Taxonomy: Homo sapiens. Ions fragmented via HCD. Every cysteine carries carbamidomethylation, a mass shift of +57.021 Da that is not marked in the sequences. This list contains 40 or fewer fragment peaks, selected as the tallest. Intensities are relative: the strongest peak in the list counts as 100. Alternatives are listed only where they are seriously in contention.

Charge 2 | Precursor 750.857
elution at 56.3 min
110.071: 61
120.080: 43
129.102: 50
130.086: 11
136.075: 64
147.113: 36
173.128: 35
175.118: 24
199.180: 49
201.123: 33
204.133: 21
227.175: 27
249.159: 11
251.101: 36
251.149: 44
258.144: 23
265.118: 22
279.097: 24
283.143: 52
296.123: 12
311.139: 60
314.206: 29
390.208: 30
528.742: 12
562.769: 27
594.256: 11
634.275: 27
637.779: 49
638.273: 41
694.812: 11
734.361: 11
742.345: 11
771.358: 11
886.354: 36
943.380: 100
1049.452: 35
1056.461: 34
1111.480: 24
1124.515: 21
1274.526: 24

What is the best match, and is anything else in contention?
LLSMLGHDEDNTR
Probability correct: 99%

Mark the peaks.
110.071 [immonium H]; 173.128 [internal LS-CO]; 175.118 [y1]; 199.180 [a2]; 201.123 [internal LS]; 227.175 [b2]; 314.206 [b3]; 390.208 [y3]; 528.742 [y9 2+]; 594.256 [y10 2+]; 634.275 [y5]; 637.779 [y11 2+]; 742.345 [p-NH3 2+]; 886.354 [y7]; 943.380 [y8]; 1056.461 [y9]; 1274.526 [y11]

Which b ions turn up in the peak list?
b2 and b3.

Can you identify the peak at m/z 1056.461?
Ion: y9. m/z: 1056.461. Corresponds to the last 9 residues (LGHDEDNTR), charge 1+.

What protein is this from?
Stalled ribosome sensor GCN1 (GCN1, Q92616), residues 2431 to 2443.